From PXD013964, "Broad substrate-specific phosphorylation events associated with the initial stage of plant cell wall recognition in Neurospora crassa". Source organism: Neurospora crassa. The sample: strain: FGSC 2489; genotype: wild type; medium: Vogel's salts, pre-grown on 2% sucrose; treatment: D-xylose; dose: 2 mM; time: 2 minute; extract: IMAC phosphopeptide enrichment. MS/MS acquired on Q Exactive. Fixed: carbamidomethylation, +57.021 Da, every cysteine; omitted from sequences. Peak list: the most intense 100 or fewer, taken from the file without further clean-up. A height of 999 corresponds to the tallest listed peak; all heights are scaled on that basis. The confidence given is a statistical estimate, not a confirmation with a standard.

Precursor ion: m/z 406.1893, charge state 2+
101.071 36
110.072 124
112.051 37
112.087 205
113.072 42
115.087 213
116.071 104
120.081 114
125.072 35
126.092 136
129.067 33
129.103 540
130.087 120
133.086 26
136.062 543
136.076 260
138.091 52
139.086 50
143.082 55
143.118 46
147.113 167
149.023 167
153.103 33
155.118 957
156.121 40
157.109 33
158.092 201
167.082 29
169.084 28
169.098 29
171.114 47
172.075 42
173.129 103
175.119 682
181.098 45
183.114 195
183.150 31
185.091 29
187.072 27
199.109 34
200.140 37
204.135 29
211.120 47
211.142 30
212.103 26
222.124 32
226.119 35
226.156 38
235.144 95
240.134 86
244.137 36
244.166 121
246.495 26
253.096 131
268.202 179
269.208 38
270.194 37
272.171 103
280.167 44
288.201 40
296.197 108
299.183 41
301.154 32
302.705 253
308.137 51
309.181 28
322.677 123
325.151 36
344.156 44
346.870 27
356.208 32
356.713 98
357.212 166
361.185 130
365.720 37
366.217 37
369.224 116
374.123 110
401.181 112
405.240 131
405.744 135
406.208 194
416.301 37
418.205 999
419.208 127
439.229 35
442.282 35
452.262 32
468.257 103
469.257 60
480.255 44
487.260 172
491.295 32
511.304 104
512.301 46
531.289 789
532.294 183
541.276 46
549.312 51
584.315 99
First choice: S(ph)IIGGER
Match probability: 99%
Monoisotopic mass: 810.3637 Da; Bond coverage: 4 of 6
Annotated peaks: 175.119 [y(1)], 361.185 [y(3)], 418.205 [y(4)], 531.289 [y(5)], 157.109 [y(1)-H2O], 158.092 [y(1)-NH3], 344.156 [y(3)-NH3], 401.181 [y(4)-NH3], 183.114 [b(2)-H3PO4], 296.197 [b(3)-H3PO4], 253.096 [a(2)], 112.087 [imm R-NH3], 419.208 [y(4) isotope], 532.294 [y(5) isotope]